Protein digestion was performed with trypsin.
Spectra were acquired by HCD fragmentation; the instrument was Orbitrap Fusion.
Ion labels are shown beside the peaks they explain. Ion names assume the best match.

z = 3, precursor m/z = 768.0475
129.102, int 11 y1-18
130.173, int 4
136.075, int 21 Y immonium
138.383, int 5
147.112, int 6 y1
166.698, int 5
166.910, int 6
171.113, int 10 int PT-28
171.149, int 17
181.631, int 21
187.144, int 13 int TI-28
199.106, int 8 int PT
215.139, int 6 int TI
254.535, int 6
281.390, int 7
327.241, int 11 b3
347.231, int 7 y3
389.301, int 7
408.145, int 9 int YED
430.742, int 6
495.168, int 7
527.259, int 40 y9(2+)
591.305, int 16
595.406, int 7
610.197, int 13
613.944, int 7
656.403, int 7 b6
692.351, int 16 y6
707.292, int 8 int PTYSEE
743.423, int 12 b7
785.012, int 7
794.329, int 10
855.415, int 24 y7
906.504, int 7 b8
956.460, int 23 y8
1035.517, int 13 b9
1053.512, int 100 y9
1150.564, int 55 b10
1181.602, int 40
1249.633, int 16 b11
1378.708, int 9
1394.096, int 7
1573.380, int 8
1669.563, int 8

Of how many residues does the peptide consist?
It contains 20 residues.

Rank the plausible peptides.
KVVTIDSYEDVPTYSEESLK, 99%